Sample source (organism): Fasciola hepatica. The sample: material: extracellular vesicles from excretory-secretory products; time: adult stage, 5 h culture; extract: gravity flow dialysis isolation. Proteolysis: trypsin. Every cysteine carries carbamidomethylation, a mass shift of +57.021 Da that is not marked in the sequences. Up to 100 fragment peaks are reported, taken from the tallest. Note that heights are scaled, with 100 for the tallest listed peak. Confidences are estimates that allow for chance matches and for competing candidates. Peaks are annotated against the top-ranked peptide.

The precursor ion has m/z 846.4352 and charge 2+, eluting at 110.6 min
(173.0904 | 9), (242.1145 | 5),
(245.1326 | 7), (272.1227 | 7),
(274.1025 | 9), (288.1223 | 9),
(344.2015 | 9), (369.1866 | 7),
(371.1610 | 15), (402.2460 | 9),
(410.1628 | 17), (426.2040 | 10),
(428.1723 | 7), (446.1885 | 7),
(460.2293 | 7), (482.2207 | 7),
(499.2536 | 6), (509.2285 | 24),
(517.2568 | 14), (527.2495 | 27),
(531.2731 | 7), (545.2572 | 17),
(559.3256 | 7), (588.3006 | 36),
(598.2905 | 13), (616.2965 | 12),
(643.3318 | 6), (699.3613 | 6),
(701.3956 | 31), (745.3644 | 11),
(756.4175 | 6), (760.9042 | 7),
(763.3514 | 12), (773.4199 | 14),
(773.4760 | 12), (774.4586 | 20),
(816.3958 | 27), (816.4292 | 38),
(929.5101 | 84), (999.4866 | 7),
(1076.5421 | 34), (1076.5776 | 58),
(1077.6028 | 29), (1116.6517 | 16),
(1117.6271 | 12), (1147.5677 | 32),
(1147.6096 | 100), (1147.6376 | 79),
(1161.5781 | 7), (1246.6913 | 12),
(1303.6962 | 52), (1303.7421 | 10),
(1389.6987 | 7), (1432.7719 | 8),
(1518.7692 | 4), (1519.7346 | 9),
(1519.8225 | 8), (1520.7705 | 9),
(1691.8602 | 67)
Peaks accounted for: 173.09 is b(2); 242.11 is b(3)-H2O; 274.10 is SEG internal; 371.16 is b(4)-H2O; 402.25 is y(3); 428.17 is b(5)-H2O; 446.19 is b(5); 527.25 is b(6)-H2O; 545.26 is b(6); 588.30 is y(5); 598.29 is b(7)-H2O; 616.30 is b(7); 701.40 is y(6); 745.36 is b(8)-H2O; 763.35 is b(8); 816.43 is y(7); 929.51 is y(8); 1076.58 is y(9); 1147.61 is y(10); 1161.58 is b(12); 1246.69 is y(11); 1303.70 is y(12); 1389.70 is b(14); 1691.86 is precursor
Sequence: TASEGVAFLDLGEVQR
Posterior probability: 99%
Calculated mass: 1690.8526 Da | Error: +1.9 ppm | Bonds covered: 12 of 15 | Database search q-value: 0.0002 | Protein match: ATP-binding cassette sub-family D member 4 (D915_008838, A0A4E0R2E0) | Residues: 230-245 | Taxon: Fasciola hepatica | Measured neutral mass: 1690.856 Da